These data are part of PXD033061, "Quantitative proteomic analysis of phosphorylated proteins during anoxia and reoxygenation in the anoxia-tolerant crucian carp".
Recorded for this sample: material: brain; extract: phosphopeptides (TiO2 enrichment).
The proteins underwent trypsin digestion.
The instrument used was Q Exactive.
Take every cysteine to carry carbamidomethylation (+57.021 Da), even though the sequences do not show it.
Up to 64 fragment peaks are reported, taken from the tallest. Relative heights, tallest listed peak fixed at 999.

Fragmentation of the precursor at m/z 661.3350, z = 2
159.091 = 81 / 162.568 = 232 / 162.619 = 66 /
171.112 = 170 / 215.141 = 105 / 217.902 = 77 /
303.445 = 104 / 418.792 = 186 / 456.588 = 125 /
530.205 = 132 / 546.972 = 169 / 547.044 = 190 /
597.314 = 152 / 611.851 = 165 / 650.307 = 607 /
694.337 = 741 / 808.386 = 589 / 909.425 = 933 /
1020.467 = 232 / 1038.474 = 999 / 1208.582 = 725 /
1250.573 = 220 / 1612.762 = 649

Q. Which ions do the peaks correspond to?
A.
ion	m/z
b2	171.112
y6	694.337
y7	808.386
y8	909.425
y9-H2O	1020.467
y9	1038.474
y11	1208.582

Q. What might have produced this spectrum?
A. LGLETNPFTDSK
Confidence: near certain

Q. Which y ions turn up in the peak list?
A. y6, y7, y8, y9 and y11.

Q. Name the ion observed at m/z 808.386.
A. The peak at m/z 808.386 belongs to y7, i.e. the last 7 residues (NPFTDSK), charge 1+.